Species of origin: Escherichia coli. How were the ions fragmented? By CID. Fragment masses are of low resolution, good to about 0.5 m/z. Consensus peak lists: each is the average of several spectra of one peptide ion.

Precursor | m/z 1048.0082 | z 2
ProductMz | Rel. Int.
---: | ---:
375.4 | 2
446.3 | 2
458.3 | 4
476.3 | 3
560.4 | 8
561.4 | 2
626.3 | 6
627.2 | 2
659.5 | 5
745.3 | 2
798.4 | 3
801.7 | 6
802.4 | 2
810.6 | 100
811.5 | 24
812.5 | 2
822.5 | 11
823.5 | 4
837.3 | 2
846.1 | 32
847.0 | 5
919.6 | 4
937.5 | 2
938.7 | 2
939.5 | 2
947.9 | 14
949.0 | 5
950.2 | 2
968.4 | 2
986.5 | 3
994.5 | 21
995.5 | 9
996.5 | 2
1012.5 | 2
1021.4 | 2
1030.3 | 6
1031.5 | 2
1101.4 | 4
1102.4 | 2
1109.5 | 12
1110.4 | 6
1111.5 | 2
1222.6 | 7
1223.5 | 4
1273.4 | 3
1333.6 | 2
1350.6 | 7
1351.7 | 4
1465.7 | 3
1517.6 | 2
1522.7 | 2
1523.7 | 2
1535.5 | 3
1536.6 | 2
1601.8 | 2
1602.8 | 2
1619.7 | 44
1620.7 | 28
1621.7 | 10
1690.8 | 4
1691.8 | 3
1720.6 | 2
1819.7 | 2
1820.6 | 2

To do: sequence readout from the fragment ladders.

The neutral mass of the precursor (m/z 1048.0082, 2+) is 2094.002 Da.

The y-ion series, read from the C-terminus, with a start of 19.018 (water plus a proton):
y ion 446.3: +427.3 = a stretch of undetermined residues
y ion 560.4: +114.1 = N
y ion 659.5: +99.1 = V
y ion 822.5: +163.0 = Y
y ion 937.5: +115.0 = D
y ion 994.5: +57.0 = G
y ion 1109.5: +115.0 = D
y ion 1222.6: +113.1 = L/I
y ion 1350.6: +128.0 = K/Q
y ion 1465.7: +115.1 = D
y ion 1522.7: +57.0 = G
y ion 1619.7: +97.0 = P
y ion 1690.8: +71.1 = A
Step from the final y ion to the whole peptide (MH+): 404.2 = a stretch of undetermined residues

Take a proton (1.007) as the start and read the b series from the N-terminus:
b ion 476.3: +475.3 = a stretch of undetermined residues
b ion 745.3: +269.0 = a gap, perhaps L/I + R
b ion 986.5: +241.2 = a gap, perhaps K/Q + L/I
b ion 1101.4: +114.9 = D
b ion 1273.4: +172.0 = a gap, perhaps A + T, or D + G
b ion 1535.5: +262.1 = a gap, perhaps D + F, or D + M(+15.99), or M + M, or V + Y

Together the steps give <404.2>APGD(K/Q)LDGDYVN<427.3>, with each open stretch written as its mass. L is written for L/I.

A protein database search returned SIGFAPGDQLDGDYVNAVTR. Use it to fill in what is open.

404.2: SIGF, 404.206 by calculation
427.3: AVTR, 427.254 by calculation
Total: 2094.002 Da calculated, 2094.002 Da from the precursor.

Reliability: almost certain
Peak identities: y4 at 446.3, y5 at 560.4, y6 at 659.5, y7 at 822.5, y8 at 937.5, y9 at 994.5, y10 at 1109.5, y11 at 1222.6, y12 at 1350.6, y13 at 1465.7, y14 at 1522.7, y15 at 1619.7, y15^2+ at 810.6, y16 at 1690.8, y16^2+ at 846.1, y18^2+ at 947.9, b5 at 476.3, b8 at 745.3, b10 at 986.5, b11 at 1101.4, b13 at 1273.4, b15 at 1535.5, y12-17 at 1333.6, y15-18 at 1601.8, b5-18 at 458.3, b10-18 at 968.4, b15-18 at 1517.6, y5 isotope at 561.4, y7 isotope at 823.5, y9 isotope at 995.5, b11 isotope at 1102.4, y10 isotope at 1110.4, y11 isotope at 1223.5, y12 isotope at 1351.7, y14 isotope at 1523.7, b15 isotope at 1536.6, y15 isotope at 1620.7, y16 isotope at 1691.8